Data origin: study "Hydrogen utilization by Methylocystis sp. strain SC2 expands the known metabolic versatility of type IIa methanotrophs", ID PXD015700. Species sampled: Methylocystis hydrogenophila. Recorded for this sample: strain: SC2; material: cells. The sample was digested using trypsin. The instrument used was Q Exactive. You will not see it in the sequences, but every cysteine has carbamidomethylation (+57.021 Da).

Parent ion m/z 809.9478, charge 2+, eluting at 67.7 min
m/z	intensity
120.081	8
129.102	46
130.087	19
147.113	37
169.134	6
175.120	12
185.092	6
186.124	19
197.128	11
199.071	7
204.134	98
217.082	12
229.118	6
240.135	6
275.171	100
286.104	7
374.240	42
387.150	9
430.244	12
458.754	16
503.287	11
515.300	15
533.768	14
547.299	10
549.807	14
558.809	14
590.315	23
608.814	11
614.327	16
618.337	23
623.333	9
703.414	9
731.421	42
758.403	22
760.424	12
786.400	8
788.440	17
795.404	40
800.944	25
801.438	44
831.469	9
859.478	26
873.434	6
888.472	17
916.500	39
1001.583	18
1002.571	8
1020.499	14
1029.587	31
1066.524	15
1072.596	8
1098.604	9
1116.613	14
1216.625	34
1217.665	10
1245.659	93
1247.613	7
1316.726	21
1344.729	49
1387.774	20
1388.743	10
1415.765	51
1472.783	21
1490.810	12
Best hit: RYNLALGAGLSEVAGK, probability 0.99
Modified residues: none
Error: -1.7 ppm
Cleavages seen: 12 of 15
Stretches of unproven order: R1-L4
Annotated peaks:
y3 275.171
y2 204.134
b12 1245.659
b14 1415.765
b13 1344.729
y1-H2O 129.102
precursor-NH3^2+ 801.438
y4 374.240
b6 731.421
b9 916.500
y1 147.113
b10 1029.587
b8 859.478
precursor-H2O^2+ 800.944
b5 618.337
y6 590.315
a13 1316.726
b15 1472.783
a14 1387.774
y2-H2O 186.124
y1-NH3 130.087
a10 1001.583
b7 788.440
y10 888.472
b12-H2O^2+ 614.327
b9^2+ 458.754
b10^2+ 515.300
b11 1116.613
b11^2+ 558.809
b11-H2O^2+ 549.807
b8^2+ 430.244
internal SE 217.082
y8 760.424
y5 503.287
a12 1217.665
b4 547.299
b11-H2O 1098.604
b12^2+ 623.333
y12 1072.596
internal SE-H2O 199.071
internal EV 229.118